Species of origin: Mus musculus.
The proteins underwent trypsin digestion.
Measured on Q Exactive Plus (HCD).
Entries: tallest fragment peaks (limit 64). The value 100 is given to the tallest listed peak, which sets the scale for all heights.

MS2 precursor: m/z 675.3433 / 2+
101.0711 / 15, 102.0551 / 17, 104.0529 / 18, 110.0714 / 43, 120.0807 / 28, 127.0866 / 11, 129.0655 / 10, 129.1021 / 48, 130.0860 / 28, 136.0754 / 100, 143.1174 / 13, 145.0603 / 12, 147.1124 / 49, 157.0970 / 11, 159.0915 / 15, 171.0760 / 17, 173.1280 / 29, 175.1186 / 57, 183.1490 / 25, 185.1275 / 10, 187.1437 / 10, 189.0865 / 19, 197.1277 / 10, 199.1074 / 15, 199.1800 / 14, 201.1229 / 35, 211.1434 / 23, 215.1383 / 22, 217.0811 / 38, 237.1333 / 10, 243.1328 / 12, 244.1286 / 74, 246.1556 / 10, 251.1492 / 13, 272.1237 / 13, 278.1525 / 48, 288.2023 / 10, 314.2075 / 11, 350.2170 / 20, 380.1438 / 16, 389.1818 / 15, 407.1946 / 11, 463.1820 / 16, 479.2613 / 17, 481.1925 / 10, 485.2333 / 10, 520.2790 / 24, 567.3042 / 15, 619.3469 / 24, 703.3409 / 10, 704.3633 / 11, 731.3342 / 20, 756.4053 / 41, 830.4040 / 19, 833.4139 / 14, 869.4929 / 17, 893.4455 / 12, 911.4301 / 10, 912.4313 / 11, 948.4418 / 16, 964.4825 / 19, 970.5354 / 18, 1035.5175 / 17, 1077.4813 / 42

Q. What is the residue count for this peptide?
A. The peptide has 11 residues.

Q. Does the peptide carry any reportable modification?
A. Yes, report deamidation on N2.

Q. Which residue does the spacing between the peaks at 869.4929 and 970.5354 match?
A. The distance between the peaks is 101.0425, which fits the residue mass of threonine (T), 101.0477.

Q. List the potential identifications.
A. TN(deam)YTLHVIEMK
Confidence in the match: 99%

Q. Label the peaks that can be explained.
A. 147.1124 = y1; 278.1525 = y2; 407.1946 = y3; 520.2790 = y4; 619.3469 = y5; 756.4053 = y6; 869.4929 = y7; 970.5354 = y8; 567.3042 = y9(2+); 217.0811 = b2; 380.1438 = b3; 481.1925 = b4; 731.3342 = b6; 830.4040 = b7; 129.1021 = y1-18; 130.0860 = y1-17; 389.1818 = y3-18; 463.1820 = b4-18; 189.0865 = a2; 703.3409 = a6; 187.1437 = internal TL-28; 197.1277 = internal TL-18; 215.1383 = internal TL; 237.1333 = internal HV; 243.1328 = internal IE; 251.1492 = internal LH; 350.2170 = internal LHV; 479.2613 = internal HVIE; 102.0551 = immonium E; 104.0529 = immonium M; 110.0714 = immonium H; 136.0754 = immonium Y

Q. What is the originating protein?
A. Glutamate receptor 1 (Gria1, P23818), residues 362 to 372.

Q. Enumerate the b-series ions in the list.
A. b2, b3, b4, b6 and b7.

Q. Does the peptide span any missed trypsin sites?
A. No, none.